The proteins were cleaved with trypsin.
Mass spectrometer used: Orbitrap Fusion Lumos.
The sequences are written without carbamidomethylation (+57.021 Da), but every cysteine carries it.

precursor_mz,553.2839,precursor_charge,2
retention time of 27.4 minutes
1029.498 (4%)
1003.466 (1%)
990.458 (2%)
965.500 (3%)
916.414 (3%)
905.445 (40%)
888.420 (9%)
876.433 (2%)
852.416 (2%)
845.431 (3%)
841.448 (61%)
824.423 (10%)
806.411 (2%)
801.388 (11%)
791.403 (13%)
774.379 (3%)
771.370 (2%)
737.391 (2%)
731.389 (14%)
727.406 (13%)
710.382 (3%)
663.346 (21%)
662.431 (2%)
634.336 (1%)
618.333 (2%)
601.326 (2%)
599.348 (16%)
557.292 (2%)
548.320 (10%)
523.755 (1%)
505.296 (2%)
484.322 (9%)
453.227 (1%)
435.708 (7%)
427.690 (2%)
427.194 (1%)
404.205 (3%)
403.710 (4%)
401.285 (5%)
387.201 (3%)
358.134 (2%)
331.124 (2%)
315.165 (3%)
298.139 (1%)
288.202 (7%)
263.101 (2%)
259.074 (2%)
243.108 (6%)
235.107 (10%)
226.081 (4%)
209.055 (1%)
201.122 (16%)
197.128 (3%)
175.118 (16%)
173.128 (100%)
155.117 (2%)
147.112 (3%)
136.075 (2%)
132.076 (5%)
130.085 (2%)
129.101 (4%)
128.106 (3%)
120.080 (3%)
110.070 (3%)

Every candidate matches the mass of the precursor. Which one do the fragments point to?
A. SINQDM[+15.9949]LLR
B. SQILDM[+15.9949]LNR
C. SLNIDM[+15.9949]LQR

A, namely SINQDM[+15.9949]LLR. Compare the matched b and y ions: 10 for A, 2 for B and 6 for C.

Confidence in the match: almost certain, 99%
Fragment annotation:
173.128  a2
175.118  y1
201.122  b2
243.108  internal-NQ
288.202  y2
298.139  b3-NH3
315.165  b3
358.134  internal-NQD
387.201  y6-H2O++
401.285  y3
453.227  y7++
484.322  y4-CH4SO
548.320  y4
599.348  y5-CH4SO
663.346  y5
727.406  y6-CH4SO
774.379  y6-NH3
791.403  y6
841.448  y7-CH4SO
888.420  y7-NH3
905.445  y7